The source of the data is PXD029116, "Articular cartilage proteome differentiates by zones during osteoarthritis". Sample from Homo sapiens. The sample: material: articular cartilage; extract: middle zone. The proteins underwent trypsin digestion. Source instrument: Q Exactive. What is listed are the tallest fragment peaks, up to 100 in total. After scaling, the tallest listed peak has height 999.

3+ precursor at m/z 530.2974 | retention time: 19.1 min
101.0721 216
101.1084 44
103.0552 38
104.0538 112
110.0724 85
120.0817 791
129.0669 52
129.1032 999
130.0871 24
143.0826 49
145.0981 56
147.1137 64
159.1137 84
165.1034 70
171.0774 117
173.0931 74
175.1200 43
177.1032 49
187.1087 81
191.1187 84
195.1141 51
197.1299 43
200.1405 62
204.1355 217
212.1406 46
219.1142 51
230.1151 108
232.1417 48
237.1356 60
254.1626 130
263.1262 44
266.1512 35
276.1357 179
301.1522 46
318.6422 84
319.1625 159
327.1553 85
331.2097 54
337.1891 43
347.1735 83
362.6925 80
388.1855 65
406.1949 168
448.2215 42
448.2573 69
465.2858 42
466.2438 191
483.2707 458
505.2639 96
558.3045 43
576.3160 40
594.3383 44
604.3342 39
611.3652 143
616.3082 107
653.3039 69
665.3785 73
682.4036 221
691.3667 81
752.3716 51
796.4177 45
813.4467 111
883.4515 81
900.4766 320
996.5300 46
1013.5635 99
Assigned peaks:
101.0721  Imm-Q
101.1084  a1+
104.0538  Imm-M
120.0817  Imm-F
145.0981  internal-TA-CO
173.0931  internal-TA
191.1187  internal-AF-CO
200.1405  internal-AK
212.1406  b2-H2O+
219.1142  internal-AF
230.1151  y2+
254.1626  internal-PR
276.1357  internal-FQ
347.1735  internal-AFQ
448.2215  internal-TAFQ
448.2573  b4+
466.2438  y4-NH3+
483.2707  y4+
558.3045  b5-H2O+
576.3160  b5+
594.3383  y5-NH3+
611.3652  y5+
665.3785  y6-NH3+
682.4036  y6+
796.4177  y7-NH3+
813.4467  y7+
883.4515  y8-NH3+
900.4766  y8+
996.5300  y9-NH3+
1013.5635  y9+
Candidates:
1. KTAFQISMAKPRPN (confidence 99%)
Calculated mass: 1587.8555 Da; Precursor mass error: +9.3 ppm; Matched intensity: 54%; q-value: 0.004; Source protein: Cartilage intermediate layer protein 1 (CILP, O75339); Protein's organism: Homo sapiens; Precursor neutral mass: 1587.870 Da